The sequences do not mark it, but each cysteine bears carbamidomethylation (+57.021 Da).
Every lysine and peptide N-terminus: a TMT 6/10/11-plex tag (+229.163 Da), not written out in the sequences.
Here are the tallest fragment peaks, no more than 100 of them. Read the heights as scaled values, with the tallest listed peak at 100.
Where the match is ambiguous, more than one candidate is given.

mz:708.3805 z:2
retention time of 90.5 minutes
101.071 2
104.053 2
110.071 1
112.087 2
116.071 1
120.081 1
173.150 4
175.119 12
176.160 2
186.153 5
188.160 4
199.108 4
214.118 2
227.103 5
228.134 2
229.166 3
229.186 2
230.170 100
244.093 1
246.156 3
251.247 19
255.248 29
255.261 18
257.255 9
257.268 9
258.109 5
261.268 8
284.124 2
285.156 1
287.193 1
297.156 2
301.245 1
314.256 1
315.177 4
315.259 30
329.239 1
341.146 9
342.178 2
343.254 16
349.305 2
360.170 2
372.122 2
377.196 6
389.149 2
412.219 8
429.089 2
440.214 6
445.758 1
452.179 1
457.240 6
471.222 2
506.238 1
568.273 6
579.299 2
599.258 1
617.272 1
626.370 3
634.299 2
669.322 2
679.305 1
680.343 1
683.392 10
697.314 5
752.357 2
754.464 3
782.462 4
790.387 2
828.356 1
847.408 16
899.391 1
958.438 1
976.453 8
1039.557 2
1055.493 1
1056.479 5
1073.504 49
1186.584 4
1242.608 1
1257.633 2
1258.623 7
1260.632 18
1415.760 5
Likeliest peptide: IPEGGVQEMAR (confidence 0.99)
Formula: C57[13C]4H103N16[15N]O19S; Calculated monoisotopic mass: 1414.7441 Da; Intensity explained: 60%; Bonds covered: 10 of 10; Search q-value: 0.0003; Source protein: Enoyl-CoA delta isomerase 2 (A0A3Q2DEZ3); Measured neutral mass: 1414.746 Da; Order not fixed by the main ion series: none
Marked peaks: 175.12 (y1+), 246.16 (y2+), 377.20 (y3+), 506.24 (y4+), 634.30 (y5+), 790.39 (y7+), 847.41 (y8+), 976.45 (y9+), 1073.50 (y10+), 343.25 (b1+), 626.37 (b4+), 683.39 (b5+), 782.46 (b6+), 1039.56 (b8+), 360.17 (y3-NH3+), 617.27 (y5-NH3+), 958.44 (y9-H2O+), 1055.49 (y10-H2O+), 1056.48 (y10-NH3+), 315.26 (a1+), 754.46 (a6+), 1415.76 (precursor+), 214.12 (internal GGV), 244.09 (internal EGG), 284.12 (internal PEG), 285.16 (internal GVQ), 341.15 (internal PEGG), 342.18 (internal GGVQ), 389.15 (internal QEM), 440.21 (internal PEGGV), 568.27 (internal PEGGVQ), 101.07 (immonium Q), 104.05 (immonium M), 112.09 (immonium R-NH3), 230.17 (tag ion)

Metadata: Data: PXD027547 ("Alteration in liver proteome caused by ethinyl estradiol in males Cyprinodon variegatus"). Biological source: Cyprinodon variegatus. Conditions of this sample: run type: fraction series; material: liver; sex: male; TMT mix: 5 ethinyl estradiol 100 ng/L pools and 5 solvent control (DMSO) pools; time: 7 days exposure. Protein cleavage by trypsin. Instrument: LTQ Orbitrap Elite.